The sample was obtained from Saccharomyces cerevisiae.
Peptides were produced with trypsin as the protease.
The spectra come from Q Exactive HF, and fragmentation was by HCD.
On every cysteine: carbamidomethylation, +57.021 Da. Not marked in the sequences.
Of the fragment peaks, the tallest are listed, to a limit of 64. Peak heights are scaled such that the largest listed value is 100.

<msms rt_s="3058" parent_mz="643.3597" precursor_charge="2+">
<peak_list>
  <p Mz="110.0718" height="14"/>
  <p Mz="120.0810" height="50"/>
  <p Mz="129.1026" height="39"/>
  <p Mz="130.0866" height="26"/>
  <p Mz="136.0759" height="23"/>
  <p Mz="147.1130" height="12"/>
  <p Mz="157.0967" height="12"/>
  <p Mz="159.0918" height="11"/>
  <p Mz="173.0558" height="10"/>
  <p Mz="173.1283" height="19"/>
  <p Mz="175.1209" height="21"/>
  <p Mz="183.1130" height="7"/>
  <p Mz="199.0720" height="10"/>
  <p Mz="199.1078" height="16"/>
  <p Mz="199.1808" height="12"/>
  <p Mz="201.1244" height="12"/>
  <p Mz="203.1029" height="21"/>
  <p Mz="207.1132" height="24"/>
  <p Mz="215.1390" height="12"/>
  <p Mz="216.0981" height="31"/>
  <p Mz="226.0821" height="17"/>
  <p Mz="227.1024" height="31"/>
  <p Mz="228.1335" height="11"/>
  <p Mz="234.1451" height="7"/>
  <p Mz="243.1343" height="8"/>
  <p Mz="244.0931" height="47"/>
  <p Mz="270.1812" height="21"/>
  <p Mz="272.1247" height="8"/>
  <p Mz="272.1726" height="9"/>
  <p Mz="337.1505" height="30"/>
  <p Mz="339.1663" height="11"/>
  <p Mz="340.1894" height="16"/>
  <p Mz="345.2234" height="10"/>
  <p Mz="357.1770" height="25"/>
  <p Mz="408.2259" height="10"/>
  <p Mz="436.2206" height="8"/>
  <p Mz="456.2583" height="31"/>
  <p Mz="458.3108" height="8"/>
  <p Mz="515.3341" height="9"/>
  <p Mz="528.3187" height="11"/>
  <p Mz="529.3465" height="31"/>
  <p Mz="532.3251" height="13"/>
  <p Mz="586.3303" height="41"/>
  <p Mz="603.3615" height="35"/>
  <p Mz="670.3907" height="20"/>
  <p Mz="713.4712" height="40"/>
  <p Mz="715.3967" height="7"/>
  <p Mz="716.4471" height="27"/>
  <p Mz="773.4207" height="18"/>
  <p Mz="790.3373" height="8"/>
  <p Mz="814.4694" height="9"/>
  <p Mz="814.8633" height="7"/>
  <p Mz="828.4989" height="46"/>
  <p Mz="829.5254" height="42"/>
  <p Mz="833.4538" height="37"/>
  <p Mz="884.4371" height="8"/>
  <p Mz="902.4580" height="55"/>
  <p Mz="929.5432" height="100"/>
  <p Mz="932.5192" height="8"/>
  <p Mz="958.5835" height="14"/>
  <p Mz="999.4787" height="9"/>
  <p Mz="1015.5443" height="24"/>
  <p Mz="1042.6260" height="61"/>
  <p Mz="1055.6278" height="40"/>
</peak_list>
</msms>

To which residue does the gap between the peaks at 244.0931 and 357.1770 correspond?
Spacing 113.0839 -> leucine or isoleucine (L/I), residue mass 113.0841.

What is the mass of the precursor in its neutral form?
1284.705 Da = 2 × (m/z − 1.00728).

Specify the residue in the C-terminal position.
The residue is arginine (R).

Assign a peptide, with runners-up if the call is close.
NELTDAIALAVR, confident, 99%

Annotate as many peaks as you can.
175.1209 -> y1, 216.0981 -> a2, 226.0821 -> b2-18, 244.0931 -> b2, 339.1663 -> b3-18, 345.2234 -> y3, 357.1770 -> b3, 458.3108 -> y4, 529.3465 -> y5, 586.3303 -> y11^2, 713.4712 -> y7, 828.4989 -> y8, 929.5432 -> y9, 1042.6260 -> y10

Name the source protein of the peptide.
26S proteasome regulatory subunit RPN1 (RPN1, P38764), residues 276 to 287.

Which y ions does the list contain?
y1, y3, y4, y5, y7, y8, y9, y10 and y11.